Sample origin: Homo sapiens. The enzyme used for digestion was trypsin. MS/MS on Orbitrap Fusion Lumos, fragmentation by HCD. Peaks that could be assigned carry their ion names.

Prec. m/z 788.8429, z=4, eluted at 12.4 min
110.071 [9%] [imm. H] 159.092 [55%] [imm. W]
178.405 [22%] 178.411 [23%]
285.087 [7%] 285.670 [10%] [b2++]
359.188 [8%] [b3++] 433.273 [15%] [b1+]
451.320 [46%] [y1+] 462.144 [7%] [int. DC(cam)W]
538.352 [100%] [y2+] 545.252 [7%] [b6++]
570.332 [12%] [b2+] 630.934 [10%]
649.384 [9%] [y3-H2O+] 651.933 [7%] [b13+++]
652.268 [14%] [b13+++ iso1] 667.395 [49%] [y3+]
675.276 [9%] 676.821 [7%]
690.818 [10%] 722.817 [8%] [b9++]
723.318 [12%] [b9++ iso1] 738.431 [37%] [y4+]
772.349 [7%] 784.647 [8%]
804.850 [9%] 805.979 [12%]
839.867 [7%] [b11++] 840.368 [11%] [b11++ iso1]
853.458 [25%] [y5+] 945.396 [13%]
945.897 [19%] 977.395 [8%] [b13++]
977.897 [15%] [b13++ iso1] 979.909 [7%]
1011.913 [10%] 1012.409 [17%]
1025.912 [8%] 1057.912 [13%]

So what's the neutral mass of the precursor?
The expression (m/z − 1.00728) × 4 evaluates to 3151.342 Da.

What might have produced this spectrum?
(tmtpro)-QHM(ox)ENEM(ox)AHYAC(cam)DC(cam)WDAESK(tmtpro) (99%)

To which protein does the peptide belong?
Glycine--tRNA ligase (GARS1, P41250), residues 431 to 450.

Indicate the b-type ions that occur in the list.
b1, b2, b3, b6, b9, b11 and b13.

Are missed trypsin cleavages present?
Missed sites: 0.